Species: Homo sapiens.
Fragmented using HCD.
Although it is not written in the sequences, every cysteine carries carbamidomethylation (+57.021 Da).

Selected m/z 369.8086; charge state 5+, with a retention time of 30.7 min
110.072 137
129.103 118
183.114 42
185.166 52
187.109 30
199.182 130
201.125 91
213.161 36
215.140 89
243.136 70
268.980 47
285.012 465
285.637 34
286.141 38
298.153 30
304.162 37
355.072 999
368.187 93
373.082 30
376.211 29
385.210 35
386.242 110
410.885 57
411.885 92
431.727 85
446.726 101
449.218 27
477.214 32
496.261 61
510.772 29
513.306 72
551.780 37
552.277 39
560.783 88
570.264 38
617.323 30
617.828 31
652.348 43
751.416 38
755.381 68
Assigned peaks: 110.072 is immonium H | 285.637 is y4(2+) | 286.141 is internal-LGD | 298.153 is y7(3+) | 304.162 is y2 | 385.210 is internal-VLGD | 411.885 is y10(3+) | 446.726 is y7(2+) | 496.261 is y8(2+) | 513.306 is b5 | 551.780 is y9-H2O(2+) | 552.277 is y9-H2O(2+) iso1 | 560.783 is y9(2+) | 570.264 is y4 | 617.323 is y10(2+) | 617.828 is y10(2+) iso1 | 755.381 is y6
Sequence: KVLGDVIEVHGKHEER
Assignment confidence: high
Modifications: none
Chemical formula: C80H133N25O25
Precursor error: +8.7 ppm
Share of listed intensity explained: 26%
Protein: Alpha-crystallin B chain (CRYAB, P02511)
Residues: 92-107
Taxon: Homo sapiens
Neutral mass: 1844.007 Da
Residues the ladder does not order: K1-D5, G11-K12, H13-E14, E15-R16